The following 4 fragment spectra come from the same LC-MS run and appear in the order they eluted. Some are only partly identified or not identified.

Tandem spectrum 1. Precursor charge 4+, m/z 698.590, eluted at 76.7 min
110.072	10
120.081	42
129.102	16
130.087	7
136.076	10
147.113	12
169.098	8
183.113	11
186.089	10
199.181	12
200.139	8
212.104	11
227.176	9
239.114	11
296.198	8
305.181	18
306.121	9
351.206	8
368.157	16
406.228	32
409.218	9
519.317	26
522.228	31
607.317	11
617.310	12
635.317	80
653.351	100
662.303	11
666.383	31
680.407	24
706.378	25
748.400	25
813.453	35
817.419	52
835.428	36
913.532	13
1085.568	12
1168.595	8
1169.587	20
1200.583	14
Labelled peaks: y1 (147.113), y3 (305.181), y4 (406.228), y5 (519.317), y6 (666.383), y7 (813.453), y10 (1085.568), y11 (1200.583), b2 (239.114), b3 (368.157), b5 (522.228), b6 (635.317), b7 (748.400), b8 (835.428), y1-H2O (129.102), y1-NH3 (130.087), y2-H2O (200.139), b6-H2O (617.310), b8-H2O (817.419), b8-H2O 2+ (409.218), a6 (607.317), int AN (186.089), int IL-CO (199.181), int PN (212.104), int IL (227.176), H immonium (110.072), F immonium (120.081)
Peptide: HTEPGILSMANAGPNTN[Deamidated]GSQFFITSAK - 85%
Theoretical neutral mass: 2790.3283 Da | Neutral mass: 2790.331 Da

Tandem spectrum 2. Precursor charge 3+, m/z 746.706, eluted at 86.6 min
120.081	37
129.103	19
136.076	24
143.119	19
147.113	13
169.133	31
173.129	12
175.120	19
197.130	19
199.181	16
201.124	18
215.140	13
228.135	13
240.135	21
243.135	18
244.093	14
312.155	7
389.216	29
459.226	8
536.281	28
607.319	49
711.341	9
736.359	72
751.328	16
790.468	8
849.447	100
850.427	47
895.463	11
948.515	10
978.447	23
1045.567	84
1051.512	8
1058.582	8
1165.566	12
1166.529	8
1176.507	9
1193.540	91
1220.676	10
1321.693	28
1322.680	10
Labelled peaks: y1 (147.113), y4 (389.216), y5 (536.281), y6 (607.319), y7 (736.359), y8 (849.447), y9 (948.515), y10 (1045.567), b7 (751.328), b9 (978.447), b11 (1193.540), y1-H2O (129.103), y2-NH3 (201.124), b3-H2O (240.135), b11-NH3 (1176.507), int PV-CO (169.133), int PV (197.130), int LE-CO (215.140), int QV (228.135), int LE (243.135), int DQ (244.093), F immonium (120.081)
Peptide: GSLEDQVVQTNPVLEAFGNAK + a sodium ion in place of a proton (+21.982 Da) (site open) - 90%
Neutral mass: 2237.096 Da

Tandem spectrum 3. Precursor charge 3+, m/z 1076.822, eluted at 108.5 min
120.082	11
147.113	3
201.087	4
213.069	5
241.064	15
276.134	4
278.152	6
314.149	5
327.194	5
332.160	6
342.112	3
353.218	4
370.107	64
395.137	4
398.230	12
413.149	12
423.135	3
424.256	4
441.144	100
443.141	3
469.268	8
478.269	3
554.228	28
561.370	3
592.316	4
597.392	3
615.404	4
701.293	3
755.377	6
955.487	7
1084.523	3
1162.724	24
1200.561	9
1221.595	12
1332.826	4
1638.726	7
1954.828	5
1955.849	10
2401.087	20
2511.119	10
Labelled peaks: y1 (147.113), y2 (278.152), y4 (478.269), y5 (592.316), y6 (755.377), y8 (955.487), y9 (1084.523), y10 (1221.595), y17 (1955.849), y21 2+ (1200.561), b2 (241.064), b3 (370.107), b4 (441.144), b5 (554.228), b6 (701.293), y22-NH3 (2511.119), b4-H2O (423.135), a2 (213.069), a3 (342.112), a4 (413.149), int EA (201.087), int FQ (276.134), int PSF-H2O (314.149), int PSF (332.160), F immonium (120.082)
Peptide: C[Pyro-carbamidomethyl]PEALFQPSFLGMESC[Carbamidomethyl]GIHETVYNSIMK - 75%
Neutral mass: 3227.444 Da

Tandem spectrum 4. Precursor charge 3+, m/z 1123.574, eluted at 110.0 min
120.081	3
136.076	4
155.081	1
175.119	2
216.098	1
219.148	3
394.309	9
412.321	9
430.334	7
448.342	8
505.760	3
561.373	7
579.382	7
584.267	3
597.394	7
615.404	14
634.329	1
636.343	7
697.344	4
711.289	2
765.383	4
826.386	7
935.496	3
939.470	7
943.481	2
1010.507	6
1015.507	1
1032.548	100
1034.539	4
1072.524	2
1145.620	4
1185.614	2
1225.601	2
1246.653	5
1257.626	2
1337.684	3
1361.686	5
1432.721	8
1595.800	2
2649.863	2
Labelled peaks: y1 (175.119), y5 (636.343), y6 (765.383), y8 (935.496), y9 (1032.548), y10 (1145.620), y11 (1246.653), y12 (1361.686), y13 (1432.721), y14 (1595.800), b10 (943.481), b11 (1072.524), b12 (1185.614), y9-NH3 (1015.507), a2 (219.148), int PG (155.081), int SQ (216.098), F immonium (120.081), Y immonium (136.076)
Peptide: FVPGAGATEIELASQLSTYADTLPGLEQYAVR selected as M+1 - 90%
Theoretical neutral mass: 3366.6984 Da | Neutral mass: 3367.700 Da (M+1 peak)

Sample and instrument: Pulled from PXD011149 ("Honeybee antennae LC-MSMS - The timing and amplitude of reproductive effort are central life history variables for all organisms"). organism=Apis mellifera. Proteolysis was carried out with trypsin. The data come from Q Exactive.